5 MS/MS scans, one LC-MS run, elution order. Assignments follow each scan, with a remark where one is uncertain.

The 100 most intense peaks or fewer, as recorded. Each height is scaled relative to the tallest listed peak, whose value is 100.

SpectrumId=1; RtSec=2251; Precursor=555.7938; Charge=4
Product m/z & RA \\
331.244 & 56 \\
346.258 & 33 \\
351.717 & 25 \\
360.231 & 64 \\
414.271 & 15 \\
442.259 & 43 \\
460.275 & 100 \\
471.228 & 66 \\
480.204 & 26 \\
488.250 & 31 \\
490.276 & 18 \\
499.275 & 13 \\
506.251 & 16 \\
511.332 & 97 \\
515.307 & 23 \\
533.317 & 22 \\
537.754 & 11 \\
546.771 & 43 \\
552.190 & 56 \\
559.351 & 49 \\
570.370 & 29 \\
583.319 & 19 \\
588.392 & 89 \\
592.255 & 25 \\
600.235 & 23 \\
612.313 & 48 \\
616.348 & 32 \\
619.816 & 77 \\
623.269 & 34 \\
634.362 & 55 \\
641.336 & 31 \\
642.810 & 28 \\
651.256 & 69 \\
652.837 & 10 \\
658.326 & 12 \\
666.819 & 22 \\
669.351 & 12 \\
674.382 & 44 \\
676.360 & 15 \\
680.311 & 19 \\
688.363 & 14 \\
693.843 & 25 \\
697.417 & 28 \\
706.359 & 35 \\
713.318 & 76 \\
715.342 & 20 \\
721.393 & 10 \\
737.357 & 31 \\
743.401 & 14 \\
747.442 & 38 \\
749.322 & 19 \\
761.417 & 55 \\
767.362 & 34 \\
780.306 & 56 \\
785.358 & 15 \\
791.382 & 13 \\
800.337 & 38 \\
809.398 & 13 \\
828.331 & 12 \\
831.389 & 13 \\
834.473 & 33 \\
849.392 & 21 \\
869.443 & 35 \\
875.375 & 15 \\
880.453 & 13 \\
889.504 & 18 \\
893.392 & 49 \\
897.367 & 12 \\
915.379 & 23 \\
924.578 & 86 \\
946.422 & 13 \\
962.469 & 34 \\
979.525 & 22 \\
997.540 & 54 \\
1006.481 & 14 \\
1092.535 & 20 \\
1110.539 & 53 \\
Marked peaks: y4-H2O 442.259 | y4 460.275 | b8-H2O++ 490.276 | b8++ 499.275 | b4-H2O 515.307 | b4 533.317 | y10-H2O++ 546.771 | internal-PD(al)LSD 552.190 | y5 559.351 | y11++ 612.313 | b5-H2O 616.348 | b5 634.362 | internal-PD(al)LSDV 651.256 | y6 674.382 | y12++ 693.843 | y13++ 737.357 | y7-H2O 743.401 | b6 747.442 | y7 761.417 | b14++ 831.389 | b7 834.473 | b8-H2O 979.525 | b8 997.540 | y10-H2O 1092.535 | y10 1110.539
Ranking: {"KKFETLSYLPDLSDVELAK + an aluminium ion in place of three protons (+23.958 Da) (site open)": 0.90}
Observed mass: 2219.146 Da

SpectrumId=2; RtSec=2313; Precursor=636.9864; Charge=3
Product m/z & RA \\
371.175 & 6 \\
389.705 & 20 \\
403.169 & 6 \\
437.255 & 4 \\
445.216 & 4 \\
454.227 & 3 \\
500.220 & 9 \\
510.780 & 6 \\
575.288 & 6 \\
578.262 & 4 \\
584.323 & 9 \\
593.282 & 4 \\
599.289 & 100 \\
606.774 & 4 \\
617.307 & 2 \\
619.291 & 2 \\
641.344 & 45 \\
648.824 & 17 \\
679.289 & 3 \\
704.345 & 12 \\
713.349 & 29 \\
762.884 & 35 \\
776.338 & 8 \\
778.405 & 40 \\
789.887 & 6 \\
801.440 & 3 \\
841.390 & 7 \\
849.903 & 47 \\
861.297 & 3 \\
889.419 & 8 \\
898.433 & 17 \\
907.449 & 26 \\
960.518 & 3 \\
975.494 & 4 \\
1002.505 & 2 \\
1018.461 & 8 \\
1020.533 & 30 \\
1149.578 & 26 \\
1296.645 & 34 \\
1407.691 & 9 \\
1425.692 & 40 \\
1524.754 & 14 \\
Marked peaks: none
Ranking: none found
Observed mass: 1907.937 Da

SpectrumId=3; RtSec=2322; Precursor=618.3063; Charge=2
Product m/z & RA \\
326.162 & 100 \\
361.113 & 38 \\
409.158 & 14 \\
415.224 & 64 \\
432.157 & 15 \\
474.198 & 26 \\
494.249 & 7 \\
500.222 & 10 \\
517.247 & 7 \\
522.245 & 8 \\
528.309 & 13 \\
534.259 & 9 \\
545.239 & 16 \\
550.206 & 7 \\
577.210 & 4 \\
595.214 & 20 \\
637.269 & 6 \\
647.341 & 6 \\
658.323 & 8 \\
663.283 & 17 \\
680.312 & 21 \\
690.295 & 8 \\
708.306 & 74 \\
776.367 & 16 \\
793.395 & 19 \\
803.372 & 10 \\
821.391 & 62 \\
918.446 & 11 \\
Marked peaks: internal-YAC(pam) 409.158 | y4 415.224 | internal-AC(pam)GE 432.157 | a4 494.249 | b4 522.245 | y5 528.309 | a6 680.312 | b6-H2O 690.295 | b6 708.306 | a7 793.395 | b7-H2O 803.372 | b7 821.391 | b8 918.446
Ranking: {"IYAC(pam)GELPLDA": 0.35}
Observed mass: 1234.598 Da

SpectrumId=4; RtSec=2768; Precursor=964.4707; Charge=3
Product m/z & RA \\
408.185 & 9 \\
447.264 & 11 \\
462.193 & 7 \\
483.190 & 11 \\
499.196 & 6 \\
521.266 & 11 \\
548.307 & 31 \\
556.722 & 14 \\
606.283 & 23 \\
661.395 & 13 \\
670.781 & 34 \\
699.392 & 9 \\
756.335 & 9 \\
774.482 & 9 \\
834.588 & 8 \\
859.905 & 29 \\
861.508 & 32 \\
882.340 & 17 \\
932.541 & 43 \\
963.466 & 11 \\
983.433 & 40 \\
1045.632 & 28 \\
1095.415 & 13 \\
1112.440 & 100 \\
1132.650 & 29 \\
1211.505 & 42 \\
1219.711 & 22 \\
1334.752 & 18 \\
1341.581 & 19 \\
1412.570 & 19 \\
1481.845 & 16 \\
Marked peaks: y4 447.264 | y5 548.307 | y6 661.395 | y7 774.482 | y8 861.508 | b8 882.340 | y9 932.541 | y10 1045.632 | b10-NH3 1095.415 | b10 1112.440 | y11 1132.650 | b11 1211.505 | y12 1219.711
Ranking: {"LSTSPEENTEVEAFNSSLASLITSVNK with an aluminium ion in place of three protons (+23.958 Da); the site is not settled": 0.40}
Observed mass: 2890.390 Da

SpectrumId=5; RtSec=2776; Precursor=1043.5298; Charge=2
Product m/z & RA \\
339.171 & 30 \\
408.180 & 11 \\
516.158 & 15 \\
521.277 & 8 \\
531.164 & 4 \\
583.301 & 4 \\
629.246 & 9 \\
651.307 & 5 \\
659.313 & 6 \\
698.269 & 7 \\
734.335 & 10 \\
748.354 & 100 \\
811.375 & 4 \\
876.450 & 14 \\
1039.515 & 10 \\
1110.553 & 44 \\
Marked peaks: none
Ranking: no confident match
Observed mass: 2085.045 Da

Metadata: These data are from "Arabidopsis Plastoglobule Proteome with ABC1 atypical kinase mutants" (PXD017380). The sample material stems from Arabidopsis thaliana. The sample: strain: Col-0; time: 2.5 weeks growth; medium: soil, 16 hour photoperiod. Protease for the digest: trypsin. The instrument was Q Exactive.